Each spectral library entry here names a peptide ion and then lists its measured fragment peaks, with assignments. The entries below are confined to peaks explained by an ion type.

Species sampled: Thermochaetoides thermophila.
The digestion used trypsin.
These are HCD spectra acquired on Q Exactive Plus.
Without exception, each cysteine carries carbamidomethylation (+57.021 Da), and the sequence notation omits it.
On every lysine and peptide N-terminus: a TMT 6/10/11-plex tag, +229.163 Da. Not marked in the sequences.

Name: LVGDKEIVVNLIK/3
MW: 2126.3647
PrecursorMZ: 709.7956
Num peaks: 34
230.170 975 whole tag
315.258 182 a1
343.253 398 b1
376.275 998 y1
414.327 93 a2
442.321 223 b2
473.292 71 internal DK
486.319 59 b5^2
489.359 513 y2
499.344 75 b3
550.838 681 b6^2
586.375 144 a4
602.442 257 y3
607.380 820 b7^2
614.370 571 b4
656.915 999 b8^2
699.460 310 y4-NH3
703.789 200 p-H2O^3
704.120 546 p-NH3^3
706.448 675 b9^2
716.485 641 y4
757.507 647 y9^2
763.470 810 b10^2
806.015 97 y10-H2O^2
815.556 586 y5
820.013 589 b11^2
843.535 240 y11^2
876.555 200 b12^2
893.066 373 y12^2
914.623 345 y6
1027.707 127 y7
1100.667 44 b6
1213.752 57 b7
1312.815 56 b8
Match probability: 99%

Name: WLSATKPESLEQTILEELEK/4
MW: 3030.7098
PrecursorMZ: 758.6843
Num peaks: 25
101.070 101 imm Q
102.054 104 imm E
230.170 216 whole tag
376.275 999 y1
487.307 93 y2-H2O
505.317 561 y2
573.357 442 b6^2
618.401 302 y3
686.405 88 b8^2
729.921 106 b9^2
730.423 110 y4-NH3
747.448 344 y4
786.464 240 b10^2
850.982 450 b11^2
858.472 63 y5-H2O
876.487 266 y5
915.015 337 b12^2
956.531 518 b13-H2O^2
965.536 526 b13^2
989.579 205 y6
1013.076 78 b14-H2O^2
1013.568 187 b14-NH3^2
1022.077 175 b14^2
1143.140 59 b16^2
1207.662 81 b17^2
Match probability: 99%